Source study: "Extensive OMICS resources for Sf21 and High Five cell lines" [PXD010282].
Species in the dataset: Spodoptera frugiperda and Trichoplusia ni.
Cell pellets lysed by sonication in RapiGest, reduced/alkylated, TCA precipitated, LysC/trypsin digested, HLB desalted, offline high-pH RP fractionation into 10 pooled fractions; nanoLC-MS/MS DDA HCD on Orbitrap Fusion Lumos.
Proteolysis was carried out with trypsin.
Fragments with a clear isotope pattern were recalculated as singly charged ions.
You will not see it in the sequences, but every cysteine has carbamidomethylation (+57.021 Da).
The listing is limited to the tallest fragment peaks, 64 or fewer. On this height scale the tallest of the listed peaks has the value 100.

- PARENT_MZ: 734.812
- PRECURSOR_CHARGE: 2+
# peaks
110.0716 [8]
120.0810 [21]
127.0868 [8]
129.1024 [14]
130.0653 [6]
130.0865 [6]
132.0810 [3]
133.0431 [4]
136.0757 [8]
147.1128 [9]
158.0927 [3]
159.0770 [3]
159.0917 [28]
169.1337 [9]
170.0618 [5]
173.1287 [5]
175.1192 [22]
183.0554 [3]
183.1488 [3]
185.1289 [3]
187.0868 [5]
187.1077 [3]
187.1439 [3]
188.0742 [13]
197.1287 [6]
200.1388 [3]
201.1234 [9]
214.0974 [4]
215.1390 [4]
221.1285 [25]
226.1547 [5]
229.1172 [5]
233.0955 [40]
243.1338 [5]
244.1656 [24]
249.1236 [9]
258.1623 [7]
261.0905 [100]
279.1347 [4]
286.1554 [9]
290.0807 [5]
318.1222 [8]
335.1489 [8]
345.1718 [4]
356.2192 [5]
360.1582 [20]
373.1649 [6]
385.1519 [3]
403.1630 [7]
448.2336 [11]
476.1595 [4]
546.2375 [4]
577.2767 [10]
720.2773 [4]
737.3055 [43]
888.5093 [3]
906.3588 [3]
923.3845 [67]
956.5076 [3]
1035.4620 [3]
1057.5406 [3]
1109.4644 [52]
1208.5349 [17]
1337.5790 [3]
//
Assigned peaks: b2 (261.0905) | y6 (923.3845) | y7 (1109.4644) | y5 (737.3055) | a2 (233.0955) | W immonium (159.0917) | y1 (175.1192) | b3 (360.1582) | y8 (1208.5349) | y3 (448.2336) | y4 (577.2767) | int. EV-28 (201.1234) | int. VW (286.1554) | y2-17 (318.1222) | y2 (335.1489) | int. CEL (403.1630) | int. VW-28 (258.1623) | int. WW (373.1649) | int. EL (243.1338) | int. EV (229.1172) | int. CE (290.0807) | int. EL-28 (215.1390) | b4 (546.2375) | int. WW-28 (345.1718) | y5-17 (720.2773) | int. WCE (476.1595) | C(cam) immonium (133.0431) | y1-17 (158.0927) | y6-17 (906.3588) | y9 (1337.5790) | int. CEL-18 (385.1519)
Candidates, best first: {"MEVWWCELCR": "99%"}
Modifications: only the fixed ones | Chemical formula: C64H93N17O17S3 | Share of listed intensity explained: 69% | Cleavages seen: 9 of 9 | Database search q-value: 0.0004 | Residues whose order the peaks leave open: none